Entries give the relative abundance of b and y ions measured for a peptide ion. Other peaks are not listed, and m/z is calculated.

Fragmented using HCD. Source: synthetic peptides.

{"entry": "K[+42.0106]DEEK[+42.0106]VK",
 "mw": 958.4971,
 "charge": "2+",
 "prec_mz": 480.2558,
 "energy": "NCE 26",
 "ms2": {"147.113": [41, "y1"], "246.181": [11, "y2"], "286.140": [30, "b2"], "415.182": [10, "b3"], "416.287": [12, "y3"], "544.225": [11, "b4"], "545.329": [20, "y4"], "674.372": [56, "y5"], "714.330": [11, "b5"], "789.399": [100, "y6"], "813.399": [15, "b6"]}}

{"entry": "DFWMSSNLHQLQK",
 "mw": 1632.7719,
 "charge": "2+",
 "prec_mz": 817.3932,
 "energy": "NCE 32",
 "ms2": {"147.113": [21, "y1"], "263.103": [35, "b2"], "275.171": [18, "y2"], "388.255": [21, "y3"], "449.182": [76, "b3"], "516.314": [29, "y4"], "527.786": [9, "y9^2+"], "580.222": [6, "b4"], "593.306": [15, "y10^2+"], "653.373": [47, "y5"], "686.346": [21, "y11^2+"], "766.457": [15, "y6"], "880.500": [15, "y7"], "967.532": [29, "y8"], "981.413": [6, "b8"], "1054.564": [100, "y9"], "1118.472": [6, "b9"], "1185.604": [59, "y10"], "1246.531": [9, "b10"], "1359.615": [6, "b11"], "1371.684": [12, "y11"]}}

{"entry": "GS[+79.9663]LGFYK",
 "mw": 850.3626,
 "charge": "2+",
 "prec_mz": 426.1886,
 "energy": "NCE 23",
 "ms2": {"147.113": [18, "y1"], "225.027": [6, "b2"], "310.176": [13, "y2"], "314.179": [6, "y5^2+"], "457.245": [8, "y3"], "514.266": [100, "y4"], "627.350": [20, "y5"]}}

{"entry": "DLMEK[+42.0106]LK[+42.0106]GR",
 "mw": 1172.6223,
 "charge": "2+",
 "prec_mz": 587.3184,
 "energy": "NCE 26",
 "ms2": {"175.119": [4, "y1"], "229.118": [58, "b2"], "232.140": [50, "y2"], "343.221": [5, "y5^2+"], "360.159": [17, "b3"], "402.246": [45, "y3"], "407.743": [12, "y6^2+"], "473.263": [100, "y7^2+"], "489.201": [9, "b4"], "515.330": [59, "y4"], "529.805": [5, "y8^2+"], "659.307": [16, "b5"], "685.436": [57, "y5"], "772.391": [10, "b6"], "814.478": [84, "y6"], "942.496": [9, "b7"], "945.519": [55, "y7"], "999.518": [2, "b8"]}}

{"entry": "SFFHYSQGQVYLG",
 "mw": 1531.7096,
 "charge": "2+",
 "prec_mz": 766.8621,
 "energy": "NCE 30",
 "ms2": {"189.123": [35, "y2"], "235.108": [7, "b2"], "352.187": [16, "y3"], "449.198": [3, "b7^2+"], "477.709": [15, "b8^2+"], "519.235": [21, "b4"], "541.738": [60, "b9^2+"], "591.272": [31, "b10^2+"], "672.804": [5, "b11^2+"], "682.298": [24, "b5"], "769.330": [12, "b6"], "897.389": [18, "b7"], "954.410": [12, "b8"], "1082.469": [100, "b9"], "1181.537": [100, "b10"], "1344.601": [29, "b11"]}}

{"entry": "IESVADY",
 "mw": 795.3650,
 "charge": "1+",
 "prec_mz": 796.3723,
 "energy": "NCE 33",
 "ms2": {"182.081": [28, "y1"], "243.134": [100, "b2"], "297.108": [27, "y2"], "330.166": [75, "b3"], "368.145": [8, "y3"], "429.234": [6, "b4"], "554.246": [4, "y5"], "615.298": [6, "b6"]}}

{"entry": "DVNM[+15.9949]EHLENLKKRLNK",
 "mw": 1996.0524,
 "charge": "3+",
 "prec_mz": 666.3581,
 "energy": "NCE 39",
 "ms2": {"147.113": [54, "y1"], "215.103": [71, "b2"], "261.156": [13, "y2"], "329.146": [39, "b3"], "374.240": [11, "y3"], "393.769": [8, "y6^2+"], "507.333": [12, "y8^2+"], "530.341": [60, "y4"], "571.854": [13, "y9^2+"], "628.396": [22, "y10^2+"], "658.436": [100, "y5"], "696.925": [38, "y11^2+"], "761.447": [22, "y12^2+"], "786.531": [60, "y6"], "899.615": [14, "y7"], "1013.658": [33, "y8"], "1142.700": [49, "y9"], "1255.784": [24, "y10"]}}

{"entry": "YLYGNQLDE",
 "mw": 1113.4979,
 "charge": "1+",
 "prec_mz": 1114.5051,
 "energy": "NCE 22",
 "ms2": {"440.218": [6, "b3"], "504.230": [9, "y4"], "611.282": [27, "b5"], "618.273": [9, "y5"], "675.294": [36, "y6"], "739.341": [52, "b6"], "838.358": [100, "y7"], "852.425": [73, "b7"], "967.452": [77, "b8"]}}

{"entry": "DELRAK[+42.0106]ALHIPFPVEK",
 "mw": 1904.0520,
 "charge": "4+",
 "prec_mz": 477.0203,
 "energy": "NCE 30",
 "ms2": {"147.113": [20, "y1"], "236.642": [22, "y4^2+"], "245.077": [26, "b2"], "257.635": [3, "b4^2+"], "276.155": [24, "y2"], "358.703": [35, "y6^2+"], "375.224": [11, "y3"], "472.277": [100, "y4"], "478.602": [4, "b12^3+"], "483.774": [4, "y8^2+"], "514.262": [3, "b4"], "516.640": [11, "y13^3+"], "538.796": [53, "b9^2+"], "554.335": [56, "y14^3+"], "575.835": [3, "y10^2+"], "595.338": [30, "b10^2+"], "597.349": [10, "y15^3+"], "619.345": [12, "y5"], "643.864": [4, "b11^2+"], "716.398": [99, "y6"], "717.399": [49, "b12^2+"], "826.442": [9, "b7"], "829.482": [9, "y7"], "939.526": [29, "b8"], "1076.585": [3, "b9"]}}

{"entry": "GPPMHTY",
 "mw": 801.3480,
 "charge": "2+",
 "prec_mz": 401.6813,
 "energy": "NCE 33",
 "ms2": {"155.081": [93, "b2"], "182.081": [48, "y1"], "252.134": [4, "b3"], "283.129": [23, "y2"], "324.644": [3, "y5^2+"], "373.171": [11, "y6^2+"], "420.188": [100, "y3"], "551.228": [21, "y4"], "648.281": [89, "y5"]}}

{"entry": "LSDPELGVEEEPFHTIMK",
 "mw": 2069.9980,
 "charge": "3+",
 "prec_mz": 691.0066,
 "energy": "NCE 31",
 "ms2": {"147.113": [60, "y1"], "201.123": [62, "b2"], "278.153": [36, "y2"], "316.150": [26, "b3"], "391.237": [7, "y3"], "437.236": [28, "y7^2+"], "492.285": [27, "y4"], "542.246": [21, "b5"], "629.344": [32, "y5"], "630.800": [11, "y10^2+"], "655.330": [12, "b6"], "680.334": [9, "y11^2+"], "708.845": [41, "y12^2+"], "712.351": [10, "b7"], "765.387": [45, "y13^2+"], "776.412": [11, "y6"], "811.420": [7, "b8"], "829.908": [7, "y14^2+"], "873.465": [100, "y7"], "878.435": [100, "y15^2+"], "935.948": [17, "y16^2+"], "979.464": [17, "y17^2+"], "1002.508": [26, "y8"], "1131.550": [32, "y9"], "1260.593": [60, "y10"], "1359.661": [10, "y11"], "1416.683": [49, "y12"], "1529.767": [13, "y13"]}}